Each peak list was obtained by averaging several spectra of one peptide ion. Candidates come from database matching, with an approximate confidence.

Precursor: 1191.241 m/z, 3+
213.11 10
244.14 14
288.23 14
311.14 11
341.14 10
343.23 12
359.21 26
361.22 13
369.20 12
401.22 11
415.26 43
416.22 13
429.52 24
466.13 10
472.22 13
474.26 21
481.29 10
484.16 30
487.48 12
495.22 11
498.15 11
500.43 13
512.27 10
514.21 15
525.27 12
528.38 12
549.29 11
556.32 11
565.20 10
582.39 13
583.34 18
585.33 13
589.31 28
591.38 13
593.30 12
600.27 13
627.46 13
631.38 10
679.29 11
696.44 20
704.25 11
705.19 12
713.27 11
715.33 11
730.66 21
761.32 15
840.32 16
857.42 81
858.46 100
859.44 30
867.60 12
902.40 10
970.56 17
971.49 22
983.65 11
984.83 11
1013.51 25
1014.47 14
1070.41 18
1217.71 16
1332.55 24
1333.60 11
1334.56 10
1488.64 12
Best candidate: EAN[Deamidated]NLGIPVFAIVDTNSDPDGVDFVIPGN[Deamidated]DDAIR (prob. 45%); else EANN[Deamidated]LGIPVFAIVDTNSDPDGVDFVIPGN[Deamidated]DDAIR (prob. 45%)
From protein: Small ribosomal subunit protein uS2 (rpsB, P0A7V0); Organism: Escherichia coli
Fragment matches for the leading candidate: 288.23 y2, 359.21 y3, 474.26 y4, 589.31 y5, 704.25 y6, 761.32 y7, 858.46 y8, 971.49 y9, 1070.41 y10, 1217.71 y11, 1332.55 y12, 1488.64 y14, 600.27 b6, 713.27 b7, 525.27 b5-H2O, 859.44 y8 M+1, 1333.60 y12 M+1

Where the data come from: The material is from Escherichia coli. Ion dissociation was performed by HCD. Expect fragment mass errors of up to 0.5 m/z.